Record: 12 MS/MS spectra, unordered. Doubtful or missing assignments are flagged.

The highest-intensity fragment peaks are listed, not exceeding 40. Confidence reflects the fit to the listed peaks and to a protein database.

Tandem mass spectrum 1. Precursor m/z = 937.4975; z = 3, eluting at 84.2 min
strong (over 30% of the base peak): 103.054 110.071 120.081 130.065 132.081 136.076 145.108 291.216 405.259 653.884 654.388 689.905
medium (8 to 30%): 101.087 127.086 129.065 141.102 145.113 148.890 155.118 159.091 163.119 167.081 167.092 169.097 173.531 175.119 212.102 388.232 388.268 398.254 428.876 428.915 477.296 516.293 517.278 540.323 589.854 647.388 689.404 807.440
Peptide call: [iTRAQ4plex]-LASYLDK[iTRAQ4plex]VQALEEANN[Deamidated]DLENK[iTRAQ4plex]
Certainty: 35%
Could also be: [iTRAQ4plex]-LASYLDK[iTRAQ4plex]VQALEEANNDLENK[iTRAQ4plex] as its M+1 isotope (confidence 30%); [iTRAQ4plex]-LASYLDK[iTRAQ4plex]VQALEEAN[Deamidated]NDLENK[iTRAQ4plex] (confidence 25%)
Annotated peaks (top candidate):
| m/z | ion |
|---|---|
| 291.216 | y1 |
| 405.259 | y2 |
| 654.388 | b9^2 iso1 |
| 136.076 | imm(Y) |
| 653.884 | b9^2 |
| 689.905 | b10^2 iso1 |
| 647.388 | y4 |
| 388.232 | y2-NH3 |
| 398.254 | b3-H2O |
| 689.404 | b10^2 |
| 516.293 | y3-H2O |
| 540.323 | b7^2 |
| 807.440 | b6 |
| 388.268 | a3 |
| 589.854 | b8^2 |
| 517.278 | y3-NH3 |

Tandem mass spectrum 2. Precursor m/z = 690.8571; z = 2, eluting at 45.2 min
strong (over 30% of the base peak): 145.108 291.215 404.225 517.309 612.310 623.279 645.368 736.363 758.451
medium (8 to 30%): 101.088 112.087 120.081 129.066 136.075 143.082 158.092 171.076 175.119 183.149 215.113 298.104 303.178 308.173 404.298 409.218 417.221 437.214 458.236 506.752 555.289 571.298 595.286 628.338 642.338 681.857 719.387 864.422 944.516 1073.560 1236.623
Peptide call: [iTRAQ4plex]-YEE[Carbamidomethyl]LQITAGR
Certainty: 40%
Annotated peaks:
| m/z | ion |
|---|---|
| 623.279 | b3 |
| 404.225 | y4 |
| 645.368 | y6 |
| 517.309 | y5 |
| 758.451 | y7 |
| 145.108 | tag ion |
| 736.363 | b4 |
| 437.214 | b2 |
| 158.092 | y1-NH3 |
| 175.119 | y1 |
| 681.857 | precursor-H2O^2 |
| 864.422 | b5 |
| 303.178 | y3 |
| 628.338 | y6-NH3 |
| 112.087 | imm(R-NH3) |
| 308.173 | b1 |
| 129.066 | int(AG) |
| 595.286 | a3 |
| 136.075 | imm(Y) |
| 215.113 | y2-NH3 |
| 1073.560 | y9 |
| 944.516 | y8 |
| 409.218 | a2 |

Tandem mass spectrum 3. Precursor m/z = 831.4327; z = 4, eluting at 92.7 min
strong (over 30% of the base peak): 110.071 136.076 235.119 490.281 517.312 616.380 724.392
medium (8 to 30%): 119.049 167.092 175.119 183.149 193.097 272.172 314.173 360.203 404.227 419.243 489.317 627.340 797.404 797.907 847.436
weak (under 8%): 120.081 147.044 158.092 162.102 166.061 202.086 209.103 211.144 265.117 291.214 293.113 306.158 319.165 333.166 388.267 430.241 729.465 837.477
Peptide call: [iTRAQ4plex]-TTGIVLD[Dehydrated]SGDGVTHNVPIYEGYALPHAIMR
Certainty: 15%
Could also be: [iTRAQ4plex]-TTGIVLDSGD[Dehydrated]GVTHNVPIYEGYALPHAIMR (confidence 15%); [iTRAQ4plex]-TTGIVLDS[Dehydrated]GDGVTHNVPIYEGYALPHAIMR (confidence 5%)
Annotated peaks (top candidate):
| m/z | ion |
|---|---|
| 724.392 | y6 |
| 136.076 | imm(Y) |
| 490.281 | y4 |
| 235.119 | int(PH) |
| 110.071 | imm(H) |
| 517.312 | b4 |
| 616.380 | b5 |
| 489.317 | a4 |
| 175.119 | y1 |
| 404.227 | b3 |
| 627.340 | y5 |
| 797.907 | b15^2 iso1 |
| 419.243 | y3 |
| 797.404 | b15^2 |
| 183.149 | int(PI-CO) |
| 314.173 | y5^2 |
| 306.158 | y2 |
| 729.465 | b6 |
| 209.103 | int(HA) |
| 837.477 | y7 |
| 211.144 | int(PI) |
| 158.092 | y1-NH3 |
| 265.117 | int(YE-CO) |
| 293.113 | int(YE) |

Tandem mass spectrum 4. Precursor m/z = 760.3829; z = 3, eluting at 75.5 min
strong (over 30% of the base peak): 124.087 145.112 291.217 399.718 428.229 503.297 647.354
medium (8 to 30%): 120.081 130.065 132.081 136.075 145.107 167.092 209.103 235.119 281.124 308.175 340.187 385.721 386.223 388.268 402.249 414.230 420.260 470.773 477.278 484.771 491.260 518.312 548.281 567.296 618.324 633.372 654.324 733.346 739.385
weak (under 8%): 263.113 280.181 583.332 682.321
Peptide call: no reliable match

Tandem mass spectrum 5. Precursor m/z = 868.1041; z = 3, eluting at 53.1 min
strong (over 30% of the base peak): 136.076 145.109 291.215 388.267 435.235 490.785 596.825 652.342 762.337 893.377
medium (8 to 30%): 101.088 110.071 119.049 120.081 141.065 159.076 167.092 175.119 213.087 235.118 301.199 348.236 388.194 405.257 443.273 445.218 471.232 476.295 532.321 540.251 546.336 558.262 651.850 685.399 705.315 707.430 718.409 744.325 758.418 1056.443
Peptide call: [iTRAQ4plex]-GGETSE[Carbamidomethyl]MYLIQPDSSVK[iTRAQ4plex]PYR
Certainty: 40%
Annotated peaks:
| m/z | ion |
|---|---|
| 490.785 | y7^2 |
| 762.337 | b6 |
| 435.235 | y3 |
| 596.825 | y9^2 |
| 652.342 | y10-NH3^2 |
| 136.076 | imm(Y) |
| 893.377 | b7 |
| 145.109 | tag ion |
| 651.850 | y10-H2O^2 |
| 744.325 | b6-H2O |
| 388.194 | b3 |
| 175.119 | y1 |
| 558.262 | b5-H2O |
| 213.087 | int(PD) |
| 471.232 | b4-H2O |
| 1056.443 | b8 |
| 707.430 | y4 |
| 758.418 | int(PDSSVK[iTRAQ4plex]) |
| 546.336 | int(SSVK[iTRAQ4plex]) |

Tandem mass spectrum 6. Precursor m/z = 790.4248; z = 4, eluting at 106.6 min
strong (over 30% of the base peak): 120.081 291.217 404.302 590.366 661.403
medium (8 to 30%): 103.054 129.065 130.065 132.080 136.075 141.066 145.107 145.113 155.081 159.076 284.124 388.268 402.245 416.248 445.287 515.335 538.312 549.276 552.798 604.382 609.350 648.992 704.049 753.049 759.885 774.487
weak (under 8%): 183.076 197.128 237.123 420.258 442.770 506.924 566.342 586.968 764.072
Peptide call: [iTRAQ4plex]-K[iTRAQ4plex]LEGDASDFHEQIADLQAQIAE[Carbamidomethyl]LK[iTRAQ4plex]
Certainty: 40%
Annotated peaks:
| m/z | ion |
|---|---|
| 661.403 | y4 |
| 291.217 | y1 |
| 404.302 | y2 |
| 120.081 | imm(F) |
| 590.366 | y3 |
| 774.487 | y5 |
| 416.248 | b5^2 |
| 648.992 | b15^3 |
| 159.076 | int(AS) |
| 552.798 | b8^2 |
| 753.049 | b18^3 |
| 549.276 | b12^3 |
| 141.066 | int(AS-H2O) |
| 586.968 | b13^3 |
| 442.770 | y6-H2O^2 |

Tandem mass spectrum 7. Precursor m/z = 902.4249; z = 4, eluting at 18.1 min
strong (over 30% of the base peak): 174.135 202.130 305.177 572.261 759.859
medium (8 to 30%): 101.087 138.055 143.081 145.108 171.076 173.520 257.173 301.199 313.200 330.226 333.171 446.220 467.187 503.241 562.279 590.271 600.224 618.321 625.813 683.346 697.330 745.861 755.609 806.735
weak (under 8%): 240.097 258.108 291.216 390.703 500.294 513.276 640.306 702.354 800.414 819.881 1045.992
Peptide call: [iTRAQ4plex]-GMP[Oxidation]GSP[Oxidation]GGP[Oxidation]GSDGK[iTRAQ4plex]P[Oxidation]GP[Oxidation]PGSQGESGRP[Oxidation]GPP[Oxidation]GPSGPR
Certainty: 40%
Annotated peaks:
| m/z | ion |
|---|---|
| 202.130 | b1 |
| 174.135 | a1 |
| 759.859 | b14^2 |
| 572.261 | b5-H2O |
| 305.177 | a2 |
| 625.813 | y13^2 |
| 333.171 | b2 |
| 503.241 | b4 |
| 143.081 | int(P[Oxidation]G-CO) |
| 806.735 | y24^3 |
| 171.076 | int(P[Oxidation]G) |
| 145.108 | tag ion |
| 590.271 | b5 |
| 562.279 | a5 |
| 446.220 | b3 |
| 330.226 | int(GK[iTRAQ4plex]) |
| 683.346 | y7 |
| 640.306 | y20^3 |
| 702.354 | int(P[Oxidation]GSDGK[iTRAQ4plex]) |
| 513.276 | y5 |
| 258.108 | int(P[Oxidation]GS) |
| 500.294 | int(GK[iTRAQ4plex]P[Oxidation]G) |
| 240.097 | int(P[Oxidation]GS-H2O) |
| 390.703 | y8^2 |

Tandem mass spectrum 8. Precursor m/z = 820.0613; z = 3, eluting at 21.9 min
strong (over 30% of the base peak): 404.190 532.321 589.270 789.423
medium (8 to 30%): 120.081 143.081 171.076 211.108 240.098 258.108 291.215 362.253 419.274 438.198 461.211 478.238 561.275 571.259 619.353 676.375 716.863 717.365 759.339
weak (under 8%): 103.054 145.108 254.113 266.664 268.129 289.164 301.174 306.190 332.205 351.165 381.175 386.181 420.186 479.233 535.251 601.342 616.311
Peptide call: [iTRAQ4plex]-GSDGQP[Oxidation]GPP[Oxidation]GPP[Oxidation]GTAGFP[Oxidation]GSP[Oxidation]GAK[iTRAQ4plex]
Certainty: 65%
Annotated peaks:
| m/z | ion |
|---|---|
| 589.270 | b5 |
| 532.321 | y4 |
| 404.190 | b3 |
| 789.423 | y7 |
| 291.215 | y1 |
| 171.076 | int(P[Oxidation]G) |
| 362.253 | y2 |
| 143.081 | int(P[Oxidation]G-CO) |
| 419.274 | y3 |
| 759.339 | b7 |
| 461.211 | b4 |
| 438.198 | int(P[Oxidation]GPP[Oxidation]G) |
| 717.365 | y14^2 iso1 |
| 561.275 | a5 |
| 619.353 | y5 |
| 716.863 | y14^2 |
| 571.259 | b5-H2O |
| 120.081 | imm(F) |
| 211.108 | int(PP[Oxidation]) |
| 676.375 | y6 |
| 240.098 | int(P[Oxidation]GS-H2O) |
| 258.108 | int(P[Oxidation]GS) |
| 266.664 | y4^2 |
| 268.129 | int(P[Oxidation]GP) |
| 381.175 | int(P[Oxidation]GPP[Oxidation]) |
| 289.164 | b2 |
| 301.174 | y5-H2O^2 |
| 535.251 | int(P[Oxidation]GPP[Oxidation]GP) |
| 386.181 | b3-H2O |
| 145.108 | tag ion |
| 601.342 | y5-H2O |

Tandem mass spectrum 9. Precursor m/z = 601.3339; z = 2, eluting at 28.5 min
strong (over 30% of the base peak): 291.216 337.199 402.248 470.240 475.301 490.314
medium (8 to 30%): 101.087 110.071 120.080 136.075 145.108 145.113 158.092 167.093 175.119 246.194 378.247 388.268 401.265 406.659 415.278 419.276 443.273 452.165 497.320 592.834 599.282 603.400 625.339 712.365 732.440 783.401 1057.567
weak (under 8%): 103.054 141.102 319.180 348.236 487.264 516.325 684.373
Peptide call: [iTRAQ4plex]-LD[Dehydrated]DEIAQK[iTRAQ4plex]
Certainty: 45%
Could also be: [iTRAQ4plex]-LDD[Dehydrated]EIAQK[iTRAQ4plex] (confidence 45%)
Annotated peaks (top candidate):
| m/z | ion |
|---|---|
| 470.240 | b3 |
| 291.216 | y1 |
| 490.314 | y3 |
| 337.199 | b2-H2O |
| 402.248 | y2-NH3 |
| 599.282 | b4 |
| 603.400 | y4 |
| 401.265 | y2-H2O |
| 732.440 | y5 |
| 419.276 | y2 |
| 712.365 | b5 |
| 783.401 | b6 |
| 684.373 | a5 |

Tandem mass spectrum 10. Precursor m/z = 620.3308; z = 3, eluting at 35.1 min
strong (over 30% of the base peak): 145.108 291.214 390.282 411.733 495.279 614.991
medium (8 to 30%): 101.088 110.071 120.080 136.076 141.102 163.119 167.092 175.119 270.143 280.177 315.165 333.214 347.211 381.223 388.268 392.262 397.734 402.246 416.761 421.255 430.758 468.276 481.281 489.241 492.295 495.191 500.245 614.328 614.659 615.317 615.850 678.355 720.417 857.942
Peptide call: [iTRAQ4plex]-TNEK[iTRAQ4plex]VELQELN[Ammonia-loss]DR
Certainty: 70%
Annotated peaks:
| m/z | ion |
|---|---|
| 495.279 | b6^2 |
| 145.108 | tag ion |
| 614.991 | precursor-NH3^3 iso1 |
| 175.119 | y1 |
| 381.223 | b4^2 |
| 614.659 | precursor-NH3^3 |
| 500.245 | y4 |
| 614.328 | precursor-H2O^3 |
| 430.758 | b5^2 |
| 615.850 | b8^2 |
| 489.241 | b3 |

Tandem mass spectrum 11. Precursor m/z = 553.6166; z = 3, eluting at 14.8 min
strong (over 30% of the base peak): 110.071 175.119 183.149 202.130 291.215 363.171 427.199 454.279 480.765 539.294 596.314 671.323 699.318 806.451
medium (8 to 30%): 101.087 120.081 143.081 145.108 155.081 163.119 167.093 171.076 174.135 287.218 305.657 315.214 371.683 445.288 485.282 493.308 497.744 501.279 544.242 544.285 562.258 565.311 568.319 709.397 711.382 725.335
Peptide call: [iTRAQ4plex]-DGTSGHPGPIGPP[Oxidation]GPR
Certainty: 35%
Annotated peaks:
| m/z | ion |
|---|---|
| 596.314 | y6 |
| 110.071 | imm(H) |
| 671.323 | a6 |
| 539.294 | y5 |
| 427.199 | b8^2 |
| 699.318 | b6 |
| 175.119 | y1 |
| 806.451 | y8 |
| 480.765 | y10^2 |
| 145.108 | tag ion |
| 562.258 | b5 |
| 709.397 | y7 |

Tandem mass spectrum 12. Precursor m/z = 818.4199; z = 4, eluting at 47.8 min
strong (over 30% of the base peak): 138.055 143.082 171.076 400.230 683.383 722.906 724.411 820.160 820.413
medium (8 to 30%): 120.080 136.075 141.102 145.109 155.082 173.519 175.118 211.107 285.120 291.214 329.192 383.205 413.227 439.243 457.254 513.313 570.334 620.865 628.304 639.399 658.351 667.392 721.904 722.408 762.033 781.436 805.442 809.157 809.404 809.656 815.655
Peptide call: [iTRAQ4plex]-GPTGPIGP[Oxidation]P[Oxidation]GP[Oxidation]AGQP[Oxidation]GDK[iTRAQ4plex]GEGGAP[Oxidation]GLP[Oxidation]GIAGPR
Certainty: 35%
Annotated peaks:
| m/z | ion |
|---|---|
| 683.383 | y7 |
| 724.411 | b7 |
| 400.230 | b3 |
| 457.254 | b4 |
| 667.392 | b6 |
| 570.334 | y6 |
| 145.109 | tag ion |
| 175.118 | y1 |
| 439.243 | b4-H2O |
| 329.192 | y3 |
| 383.205 | y4-NH3 |
| 513.313 | y5 |
| 805.442 | y16^2 |

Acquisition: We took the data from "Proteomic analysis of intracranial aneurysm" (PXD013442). organism=Homo sapiens. Conditions of this sample: material: brain vessel tissue; groups in itraq mix: control and three intracranial aneurysm subgroups (pooled). Proteolysis: trypsin. Acquisition: HCD on LTQ Orbitrap.